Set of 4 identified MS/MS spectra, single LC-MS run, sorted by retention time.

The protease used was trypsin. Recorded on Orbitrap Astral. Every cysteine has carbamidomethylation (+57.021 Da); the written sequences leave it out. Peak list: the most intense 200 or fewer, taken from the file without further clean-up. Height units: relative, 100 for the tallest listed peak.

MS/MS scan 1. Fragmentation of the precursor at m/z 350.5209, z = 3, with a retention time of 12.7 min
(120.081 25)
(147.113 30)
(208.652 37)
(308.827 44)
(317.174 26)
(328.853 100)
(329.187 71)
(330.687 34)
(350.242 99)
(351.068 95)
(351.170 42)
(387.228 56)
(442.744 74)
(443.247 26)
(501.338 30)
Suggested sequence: M(+15.99)QLDEIRK via the M+1 peak
Chance of being right: 95%
Peak labels: 147.113: y1 +K | 208.652: y3^2+ +IR | 330.687: y5^2+ +DE | 387.228: y6^2+ +L | 442.744: y7-NH3^2+ | 328.853: parent-CH4SO^3+ | 329.187: parent-CH4SO^3+ isotope | 443.247: y7-NH3^2+ isotope

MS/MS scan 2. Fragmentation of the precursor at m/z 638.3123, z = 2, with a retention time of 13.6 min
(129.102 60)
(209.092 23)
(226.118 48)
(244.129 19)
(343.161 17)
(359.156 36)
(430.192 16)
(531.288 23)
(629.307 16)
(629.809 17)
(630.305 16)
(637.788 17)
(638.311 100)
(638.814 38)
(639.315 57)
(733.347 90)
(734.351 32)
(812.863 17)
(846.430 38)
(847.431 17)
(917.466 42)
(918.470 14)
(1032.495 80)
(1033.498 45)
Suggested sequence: ATADAIDKAEDR
Chance of being right: 90%
Peak labels: 733.347: y6 | 846.430: y7 +I | 917.466: y8 +A | 1032.495: y9 +D | 244.129: b3 +ATA | 359.156: b4 +D | 430.192: b5 +A | 226.118: b3-H2O | 629.307: parent-H2O^2+ | 638.311: parent^2+ | 629.809: parent-H2O^2+ isotope | 630.305: parent-H2O^2+ 2nd isotope | 638.814: parent^2+ isotope | 639.315: parent^2+ 2nd isotope | 734.351: y6 isotope | 847.431: y7 isotope | 918.470: y8 isotope | 1033.498: y9 isotope

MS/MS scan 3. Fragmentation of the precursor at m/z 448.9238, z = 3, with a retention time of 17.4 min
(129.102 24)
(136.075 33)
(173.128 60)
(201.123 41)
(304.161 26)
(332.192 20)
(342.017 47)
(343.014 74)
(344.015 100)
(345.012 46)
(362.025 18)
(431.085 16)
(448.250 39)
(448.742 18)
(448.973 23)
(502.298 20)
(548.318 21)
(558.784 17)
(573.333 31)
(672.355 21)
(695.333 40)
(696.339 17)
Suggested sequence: VTKEDVVAAVANK via the M+1 peak
Chance of being right: 90%
Peak labels: 332.192: y3 +ANK | 502.298: y5 +AV | 573.333: y6 +A | 201.123: b2 +VT | 672.355: b6 | 129.102: y1-H2O | 173.128: a2

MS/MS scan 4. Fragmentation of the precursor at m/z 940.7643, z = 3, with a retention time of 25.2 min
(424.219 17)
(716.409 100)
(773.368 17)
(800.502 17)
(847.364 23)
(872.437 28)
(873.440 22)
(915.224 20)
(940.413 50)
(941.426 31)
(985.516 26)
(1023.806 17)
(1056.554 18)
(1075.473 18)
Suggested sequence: KGETEEVVIAGPTCDSADIMYENYK via the M+1 peak
Chance of being right: 90%
Peak labels: 424.219: y3 +NYK | 847.364: y6 +MYE | 1075.473: y8 +DI | 773.368: b7 | 872.437: b8 +V | 985.516: b9 +I | 1056.554: b10 +A | 873.440: b8 isotope